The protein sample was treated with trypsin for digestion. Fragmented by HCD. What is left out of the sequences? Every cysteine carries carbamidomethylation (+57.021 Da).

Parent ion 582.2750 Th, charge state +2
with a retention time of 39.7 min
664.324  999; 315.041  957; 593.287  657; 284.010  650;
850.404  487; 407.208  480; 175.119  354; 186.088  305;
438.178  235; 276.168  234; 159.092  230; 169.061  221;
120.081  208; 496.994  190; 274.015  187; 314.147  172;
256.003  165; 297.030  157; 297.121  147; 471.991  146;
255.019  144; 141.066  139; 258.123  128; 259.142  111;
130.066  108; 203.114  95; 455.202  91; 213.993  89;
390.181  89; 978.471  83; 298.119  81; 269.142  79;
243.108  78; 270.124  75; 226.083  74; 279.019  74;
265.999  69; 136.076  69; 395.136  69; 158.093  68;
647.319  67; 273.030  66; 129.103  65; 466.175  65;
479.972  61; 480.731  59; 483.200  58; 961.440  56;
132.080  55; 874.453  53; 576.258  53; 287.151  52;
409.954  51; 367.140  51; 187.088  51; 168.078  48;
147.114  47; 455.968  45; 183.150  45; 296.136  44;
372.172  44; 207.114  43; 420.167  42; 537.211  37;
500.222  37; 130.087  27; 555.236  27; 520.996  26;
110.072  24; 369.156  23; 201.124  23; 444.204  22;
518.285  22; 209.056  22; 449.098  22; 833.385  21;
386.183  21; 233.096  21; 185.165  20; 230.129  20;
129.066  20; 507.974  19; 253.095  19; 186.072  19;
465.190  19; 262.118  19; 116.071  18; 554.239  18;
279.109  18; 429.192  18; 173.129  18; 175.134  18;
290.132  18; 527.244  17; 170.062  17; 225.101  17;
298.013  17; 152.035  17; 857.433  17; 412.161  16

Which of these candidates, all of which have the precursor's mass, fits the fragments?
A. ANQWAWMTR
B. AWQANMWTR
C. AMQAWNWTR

Answer A: ANQWAWMTR.

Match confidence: 0.99
Interpreted peaks:
158.093	a2
159.092	imm. W
168.078	b2-H2O
169.061	b2-NH3
170.062	b2-NH3 M+1
175.119	y1
186.088	b2
230.129	internal WA-CO
233.096	internal MT
243.108	internal NQ
258.123	internal WA
259.142	y2-NH3
276.168	y2
296.136	b3-H2O
297.121	b3-NH3
314.147	b3
386.183	internal QWA
390.181	y3-NH3
407.208	y3
429.192	internal NQW
444.204	internal WAW
480.731	y7-H2O++
483.200	b4-NH3
500.222	b4
554.239	b5-NH3
576.258	y4-NH3
593.287	y4
664.324	y5
833.385	y6-NH3
850.404	y6
961.440	y7-NH3
978.471	y7